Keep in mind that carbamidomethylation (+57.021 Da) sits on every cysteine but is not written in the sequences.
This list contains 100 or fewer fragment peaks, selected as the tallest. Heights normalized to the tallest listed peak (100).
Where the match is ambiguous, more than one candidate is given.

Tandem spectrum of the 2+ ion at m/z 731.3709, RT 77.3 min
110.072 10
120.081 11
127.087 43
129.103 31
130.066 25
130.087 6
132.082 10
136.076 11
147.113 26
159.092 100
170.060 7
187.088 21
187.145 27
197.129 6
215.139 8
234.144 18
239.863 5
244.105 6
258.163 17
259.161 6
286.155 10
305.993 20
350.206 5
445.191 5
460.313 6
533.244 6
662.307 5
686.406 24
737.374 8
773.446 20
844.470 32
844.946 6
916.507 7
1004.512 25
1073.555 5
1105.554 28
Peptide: LGWTCASPEILSK
Match confidence: almost certain, 99%
Close rivals: none in contention
Modified residues: only the fixed ones
Calculated monoisotopic mass: 1460.7334 Da
Precursor mass error: -4.2 ppm
Matched intensity: 52%
Bonds covered: 8 of 12
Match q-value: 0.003
Protein: Aminotransferase (CD630_36640, Q181R8)
Residues: 245-257
Taxon: Clostridioides difficile
Explained peaks:
129.103,y1-H2O
130.087,y1-NH3
147.113,y1
159.092,Imm-W
234.144,y2
460.313,y4
686.406,y6
773.446,y7
844.470,y8
1004.512,y9
1105.554,y10

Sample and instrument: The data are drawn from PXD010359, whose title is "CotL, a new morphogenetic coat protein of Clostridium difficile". Taxonomy: Clostridioides difficile 630. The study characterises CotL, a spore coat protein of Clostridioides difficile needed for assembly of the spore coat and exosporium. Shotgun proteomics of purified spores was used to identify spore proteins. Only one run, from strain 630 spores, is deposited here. Spore protein pellets in 8 M urea/100 mM NH4HCO3, sonicated, reduced (TCEP), alkylated (iodoacetamide), digested with Lys-C then trypsin, C18 desalted; nLC-1000 coupled to Q Exactive HF, DDA. The sample: strain: 630; material: spores; extract: total spore proteins, urea 8 M. Digestion protease: trypsin. Instrument and fragmentation method: Q Exactive HF, HCD.